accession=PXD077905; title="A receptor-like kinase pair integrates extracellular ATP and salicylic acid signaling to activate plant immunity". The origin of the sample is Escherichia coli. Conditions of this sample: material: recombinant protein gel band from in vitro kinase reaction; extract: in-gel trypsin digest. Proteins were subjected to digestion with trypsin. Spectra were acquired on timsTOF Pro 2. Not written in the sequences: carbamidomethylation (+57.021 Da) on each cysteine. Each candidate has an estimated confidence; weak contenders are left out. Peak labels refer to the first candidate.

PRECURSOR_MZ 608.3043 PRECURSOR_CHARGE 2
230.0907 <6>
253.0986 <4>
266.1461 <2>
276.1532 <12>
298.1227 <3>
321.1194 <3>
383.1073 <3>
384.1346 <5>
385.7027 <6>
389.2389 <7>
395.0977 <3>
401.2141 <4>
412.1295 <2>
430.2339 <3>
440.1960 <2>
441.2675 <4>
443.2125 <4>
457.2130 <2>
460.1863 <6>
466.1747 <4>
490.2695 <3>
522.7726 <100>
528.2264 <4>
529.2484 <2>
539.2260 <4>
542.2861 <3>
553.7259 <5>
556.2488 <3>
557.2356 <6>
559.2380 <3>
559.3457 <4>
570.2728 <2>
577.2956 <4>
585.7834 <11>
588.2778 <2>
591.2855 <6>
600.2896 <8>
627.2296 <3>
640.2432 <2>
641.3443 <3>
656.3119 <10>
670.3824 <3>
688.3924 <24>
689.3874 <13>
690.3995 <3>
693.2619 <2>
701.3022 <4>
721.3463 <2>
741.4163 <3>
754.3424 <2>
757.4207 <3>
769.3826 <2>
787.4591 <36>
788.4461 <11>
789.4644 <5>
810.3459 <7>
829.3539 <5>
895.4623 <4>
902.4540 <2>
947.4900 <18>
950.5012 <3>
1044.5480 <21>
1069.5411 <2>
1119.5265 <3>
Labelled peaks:
276.1532  y2
389.2389  y3
412.1295  b4-NH3
460.1863  int. CVEA
522.7726  y9++
528.2264  b5
559.3457  y5
640.2432  b6-NH3
656.3119  int. PCVEAV
670.3824  y6-H2O
688.3924  y6
787.4591  y7
810.3459  b8-NH3
947.4900  y8
1044.5480  y9
Peptide matches:
1. GNPCVEAVLEK | almost certain
Mods: only the fixed ones; Error: -2.0 ppm; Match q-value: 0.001; Neutral mass: 1214.594 Da; Order not fixed by the main ion series: G1-N2, A7-V8, E10-K11